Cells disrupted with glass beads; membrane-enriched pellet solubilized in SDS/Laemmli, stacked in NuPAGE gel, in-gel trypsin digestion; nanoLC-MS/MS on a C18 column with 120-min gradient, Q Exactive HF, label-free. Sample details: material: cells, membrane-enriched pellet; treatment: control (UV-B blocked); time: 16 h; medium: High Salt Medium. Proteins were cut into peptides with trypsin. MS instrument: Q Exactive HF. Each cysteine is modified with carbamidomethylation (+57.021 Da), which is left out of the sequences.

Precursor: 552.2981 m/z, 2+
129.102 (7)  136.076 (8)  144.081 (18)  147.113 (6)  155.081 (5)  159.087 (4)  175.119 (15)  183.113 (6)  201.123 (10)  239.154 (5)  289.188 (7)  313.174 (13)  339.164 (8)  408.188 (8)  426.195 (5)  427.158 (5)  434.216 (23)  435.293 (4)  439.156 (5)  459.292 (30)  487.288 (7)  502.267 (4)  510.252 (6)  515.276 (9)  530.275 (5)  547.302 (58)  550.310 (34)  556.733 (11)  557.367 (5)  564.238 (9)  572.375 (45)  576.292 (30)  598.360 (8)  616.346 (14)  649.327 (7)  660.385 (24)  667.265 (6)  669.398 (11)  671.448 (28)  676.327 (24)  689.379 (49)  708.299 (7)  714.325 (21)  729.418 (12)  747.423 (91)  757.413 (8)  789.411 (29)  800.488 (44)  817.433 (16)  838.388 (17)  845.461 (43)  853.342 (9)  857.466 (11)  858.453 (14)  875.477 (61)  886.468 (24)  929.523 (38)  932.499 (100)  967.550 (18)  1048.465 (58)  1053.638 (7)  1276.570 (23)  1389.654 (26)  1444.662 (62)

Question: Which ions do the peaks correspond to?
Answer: {"y6": 747.423, "y7": 875.477, "y4": 547.302, "y5": 660.385, "y3": 434.216, "y1": 175.119, "y7-17": 858.453, "y7-18": 857.466, "a2": 201.123, "b3-18": 339.164, "b4-18": 426.195, "y4-17": 530.275}

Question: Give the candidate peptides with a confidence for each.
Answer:
- EVQSILMQR	very high
Likely also present: ATEEVLGLAAK, charge 2, m/z 551.31; its peaks: y1 147.113, y3 289.188, y5 459.292, y6 572.375, y7 671.448, y8 800.488, y9 929.523